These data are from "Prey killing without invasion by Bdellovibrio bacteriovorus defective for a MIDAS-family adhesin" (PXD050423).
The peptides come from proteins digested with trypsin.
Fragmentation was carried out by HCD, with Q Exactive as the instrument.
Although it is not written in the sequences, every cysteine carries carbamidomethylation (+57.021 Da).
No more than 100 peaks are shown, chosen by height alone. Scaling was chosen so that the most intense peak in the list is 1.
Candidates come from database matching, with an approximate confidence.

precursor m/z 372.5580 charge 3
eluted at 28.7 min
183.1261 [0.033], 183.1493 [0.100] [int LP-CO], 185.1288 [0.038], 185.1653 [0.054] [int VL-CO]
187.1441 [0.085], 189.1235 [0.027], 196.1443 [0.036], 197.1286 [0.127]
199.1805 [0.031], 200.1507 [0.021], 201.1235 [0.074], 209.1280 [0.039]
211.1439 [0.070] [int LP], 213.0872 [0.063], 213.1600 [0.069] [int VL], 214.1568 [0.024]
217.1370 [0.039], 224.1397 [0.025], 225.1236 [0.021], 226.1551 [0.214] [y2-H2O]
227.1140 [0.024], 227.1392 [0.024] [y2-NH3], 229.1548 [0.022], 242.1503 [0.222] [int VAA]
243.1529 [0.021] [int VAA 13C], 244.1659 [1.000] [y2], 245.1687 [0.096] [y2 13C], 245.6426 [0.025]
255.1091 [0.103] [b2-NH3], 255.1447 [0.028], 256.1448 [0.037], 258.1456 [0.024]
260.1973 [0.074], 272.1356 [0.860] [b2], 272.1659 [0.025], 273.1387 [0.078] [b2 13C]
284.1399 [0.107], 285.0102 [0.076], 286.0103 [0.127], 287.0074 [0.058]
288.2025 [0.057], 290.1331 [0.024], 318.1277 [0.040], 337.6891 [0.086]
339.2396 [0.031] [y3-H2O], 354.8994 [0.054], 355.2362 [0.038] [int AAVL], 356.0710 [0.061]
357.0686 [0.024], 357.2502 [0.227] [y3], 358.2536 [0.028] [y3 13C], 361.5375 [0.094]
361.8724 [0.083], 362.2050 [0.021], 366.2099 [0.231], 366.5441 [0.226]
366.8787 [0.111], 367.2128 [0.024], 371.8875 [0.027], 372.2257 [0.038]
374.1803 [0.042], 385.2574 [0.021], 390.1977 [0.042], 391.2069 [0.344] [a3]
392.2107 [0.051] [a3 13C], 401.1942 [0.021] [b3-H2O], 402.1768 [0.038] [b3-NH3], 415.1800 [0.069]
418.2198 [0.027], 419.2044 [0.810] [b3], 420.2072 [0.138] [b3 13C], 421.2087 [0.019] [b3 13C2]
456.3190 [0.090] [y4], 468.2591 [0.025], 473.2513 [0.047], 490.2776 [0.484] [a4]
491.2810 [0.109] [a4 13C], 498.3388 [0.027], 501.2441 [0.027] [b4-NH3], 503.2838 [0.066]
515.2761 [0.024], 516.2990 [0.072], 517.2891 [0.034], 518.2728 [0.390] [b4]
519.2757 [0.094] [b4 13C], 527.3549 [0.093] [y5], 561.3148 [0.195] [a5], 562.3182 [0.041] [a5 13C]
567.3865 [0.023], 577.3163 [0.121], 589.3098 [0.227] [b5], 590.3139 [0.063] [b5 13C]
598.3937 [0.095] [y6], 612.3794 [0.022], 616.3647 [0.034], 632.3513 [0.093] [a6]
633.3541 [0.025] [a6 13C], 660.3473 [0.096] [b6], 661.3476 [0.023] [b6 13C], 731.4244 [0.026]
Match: RDFVAAVLPK [high]
Modifications: none
Chemical formula: C52H86N14O13
Theoretical neutral mass: 1114.6499 Da
Matched intensity: 68%
Bonds covered: 7 of 9
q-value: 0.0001
Observed mass: 1114.652 Da
Order taken from the database: R1-D2, P9-K10